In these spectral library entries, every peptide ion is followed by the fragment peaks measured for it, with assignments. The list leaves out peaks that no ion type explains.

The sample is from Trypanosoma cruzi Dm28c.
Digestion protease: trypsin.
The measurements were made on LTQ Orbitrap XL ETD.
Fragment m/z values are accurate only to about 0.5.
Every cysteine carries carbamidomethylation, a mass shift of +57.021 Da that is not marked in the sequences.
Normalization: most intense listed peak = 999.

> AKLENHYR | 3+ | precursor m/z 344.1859
175.07	23	y1
200.15	35	b2
238.23	41	y3^2
295.25	118	y4^2 or b3-18
313.30	26	b3
314.88	140	y7-18^3 or y7-17^3
321.19	20	y2-17
359.81	42	y5^2
416.40	999	y6^2
442.33	14	b4
475.31	29	y3
480.45	113	y7^2
589.35	81	y4
590.29	17	y4+i
718.36	14	y5
How sure: firm, 99%

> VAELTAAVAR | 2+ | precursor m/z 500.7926
171.10	127	b2
246.18	168	y2
300.08	219	b3
345.25	298	y3
385.24	156	a4
413.15	321	b4
416.24	460	y4
451.28	127	y9^2
470.22	147	y5-17
567.23	173	b6-18
585.35	174	b6
588.32	999	y6
589.33	265	y6+i
656.30	159	b7
701.34	435	y7
702.38	159	y7+i
830.36	549	y8
831.41	146	y8+i
How sure: firm, 99%